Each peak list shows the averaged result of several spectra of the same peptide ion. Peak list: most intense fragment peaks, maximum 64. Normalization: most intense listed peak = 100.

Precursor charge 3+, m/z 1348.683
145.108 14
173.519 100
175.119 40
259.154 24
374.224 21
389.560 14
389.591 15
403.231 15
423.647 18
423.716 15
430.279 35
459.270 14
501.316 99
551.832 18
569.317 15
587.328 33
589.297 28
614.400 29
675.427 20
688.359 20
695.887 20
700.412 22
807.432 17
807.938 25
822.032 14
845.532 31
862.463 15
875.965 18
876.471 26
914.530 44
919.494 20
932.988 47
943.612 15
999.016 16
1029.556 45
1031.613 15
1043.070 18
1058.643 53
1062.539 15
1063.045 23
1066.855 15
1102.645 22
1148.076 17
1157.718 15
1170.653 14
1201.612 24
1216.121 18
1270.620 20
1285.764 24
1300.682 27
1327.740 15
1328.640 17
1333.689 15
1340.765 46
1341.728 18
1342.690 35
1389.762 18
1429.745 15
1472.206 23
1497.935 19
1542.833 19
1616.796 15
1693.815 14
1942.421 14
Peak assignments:
- 145.108: tag ion
- 175.119: y1
- 259.154: b1
- 403.231: y3
- 459.270: b3
- 501.316: internal-K(+144.10)VE
- 551.832: y8++
- 569.317: b4-H2O
- 587.328: b4
- 614.400: internal-IK(+144.10)VE
- 675.427: y4
- 700.412: b5
- 807.432: b13++
- 807.938: b13++ isotope
- 845.532: y6
- 875.965: b14++
- 876.471: b14++ isotope
- 932.988: b15++
- 1031.613: y7
- 1062.539: b17++
- 1063.045: b17++ isotope
- 1102.645: y8
- 1148.076: b19-NH3++
- 1270.620: b21++
- 1300.682: b10
- 1342.690: prec-H2O+++
- 1389.762: y11
- 1429.745: b11
- 1542.833: b12
Shortlist:
* (+144.10)-NLSQILSDREEIAHNMQSTLDDATDAWGIK(+144.10)VER [very strong]
PTMs: an iTRAQ 4-plex tag on the N-terminus and an iTRAQ 4-plex tag on K30
Theoretical neutral mass: 4043.0262 Da
Intensity explained: 47%
Order taken from the database: L2-S3, L6-E10, M16-Q17, S18-D21, A23-D25, G28-I29, V31-E32

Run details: Origin (species): Plasmodium falciparum. The technique used to fragment the peptides was HCD.